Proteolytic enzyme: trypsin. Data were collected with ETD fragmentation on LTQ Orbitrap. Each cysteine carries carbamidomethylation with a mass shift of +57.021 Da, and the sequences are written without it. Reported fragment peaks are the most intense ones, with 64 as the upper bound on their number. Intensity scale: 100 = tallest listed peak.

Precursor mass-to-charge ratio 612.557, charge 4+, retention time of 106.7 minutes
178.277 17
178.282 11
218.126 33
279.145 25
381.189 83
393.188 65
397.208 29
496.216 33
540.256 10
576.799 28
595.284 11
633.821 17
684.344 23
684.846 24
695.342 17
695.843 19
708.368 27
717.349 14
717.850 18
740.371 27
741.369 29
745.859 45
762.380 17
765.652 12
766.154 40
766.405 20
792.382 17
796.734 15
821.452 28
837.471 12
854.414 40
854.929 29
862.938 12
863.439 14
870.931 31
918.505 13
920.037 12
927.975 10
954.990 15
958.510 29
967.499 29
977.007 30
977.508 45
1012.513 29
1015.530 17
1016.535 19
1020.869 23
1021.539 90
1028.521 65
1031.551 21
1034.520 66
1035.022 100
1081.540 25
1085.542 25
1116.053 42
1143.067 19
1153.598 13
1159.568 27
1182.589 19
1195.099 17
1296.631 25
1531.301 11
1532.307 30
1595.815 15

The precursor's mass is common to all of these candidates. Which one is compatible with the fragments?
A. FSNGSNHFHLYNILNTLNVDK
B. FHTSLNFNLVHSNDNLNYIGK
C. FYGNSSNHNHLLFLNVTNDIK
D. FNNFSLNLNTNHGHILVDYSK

D - FNNFSLNLNTNHGHILVDYSK.

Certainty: near certain
Fragment ions:
z2 218.126
c2 279.145
z3 381.189
c3 393.188
y3 397.208
z4 496.216
c4 540.256
z10(2+) 576.799
z5 595.284
z11(2+) 633.821
z12(2+) 684.344
z12(2+) 13C 684.846
z6 708.368
c12(2+) 717.349
c12(2+) 13C 717.850
c6 740.371
z13(2+) 741.369
c13(2+) 745.859
z7 821.452
y7 837.471
c7 854.414
z15(2+) 854.929
c15(2+) 870.931
z17(2+) 954.990
z8 958.510
c8 967.499
c17(2+) 977.007
c17(2+) 13C 977.508
z9 1015.530
z9+H 1016.535
z18(2+) 1028.521
y9 1031.551
c18(2+) 1034.520
c18(2+) 13C 1035.022
c9 1081.540
z19(2+) 1085.542
c19(2+) 1116.053
z10+H 1153.598
c20(2+) 1159.568
c10 1182.589
c11 1296.631
z14+H 1595.815